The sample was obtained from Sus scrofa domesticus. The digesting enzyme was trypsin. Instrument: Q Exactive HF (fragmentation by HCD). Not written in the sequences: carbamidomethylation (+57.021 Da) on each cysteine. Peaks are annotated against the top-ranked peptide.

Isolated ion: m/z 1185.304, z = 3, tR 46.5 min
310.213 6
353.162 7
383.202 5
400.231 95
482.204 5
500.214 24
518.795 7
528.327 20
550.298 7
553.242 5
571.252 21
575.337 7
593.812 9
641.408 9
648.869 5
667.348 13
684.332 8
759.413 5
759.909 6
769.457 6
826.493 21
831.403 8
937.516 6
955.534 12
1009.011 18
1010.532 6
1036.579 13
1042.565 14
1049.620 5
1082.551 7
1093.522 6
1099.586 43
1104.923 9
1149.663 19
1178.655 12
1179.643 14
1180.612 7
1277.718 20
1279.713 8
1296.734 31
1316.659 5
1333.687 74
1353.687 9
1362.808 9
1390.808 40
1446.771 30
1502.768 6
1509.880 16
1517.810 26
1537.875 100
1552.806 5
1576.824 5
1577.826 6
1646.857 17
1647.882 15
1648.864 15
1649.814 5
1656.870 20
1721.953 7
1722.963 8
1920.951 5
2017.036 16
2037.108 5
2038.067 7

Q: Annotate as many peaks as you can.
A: 310.213 is internal VPI; 383.202 is y4-17; 400.231 is y4; 500.214 is internal PSWE; 528.327 is y5; 550.298 is y11(2+); 571.252 is internal PSWEA; 593.812 is y12(2+); 641.408 is y6; 667.348 is y13(2+); 684.332 is internal PSWEAL; 759.413 is y15(2+); 759.909 is y15(2+) isotope; 826.493 is y8; 937.516 is y9-18; 955.534 is y9; 1009.011 is y19(2+); 1010.532 is b18-17(2+); 1042.565 is y10; 1049.620 is b10; 1082.551 is y20(2+); 1099.586 is y11; 1104.923 is y30(3+); 1178.655 is b11; 1277.718 is b12; 1316.659 is y13-17; 1333.687 is y13; 1362.808 is a13; 1390.808 is b13; 1446.771 is y14; 1509.880 is a14; 1517.810 is y15; 1537.875 is b14; 1577.826 is b29(2+); 1646.857 is y16; 1647.882 is y30-18(2+); 1656.870 is y30(2+); 1721.953 is b16; 1722.963 is b16 isotope; 2017.036 is y19

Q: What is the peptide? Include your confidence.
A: AAVPIVNLRDEVLFPSWEALFSGSEGQLKPGAR, 0.99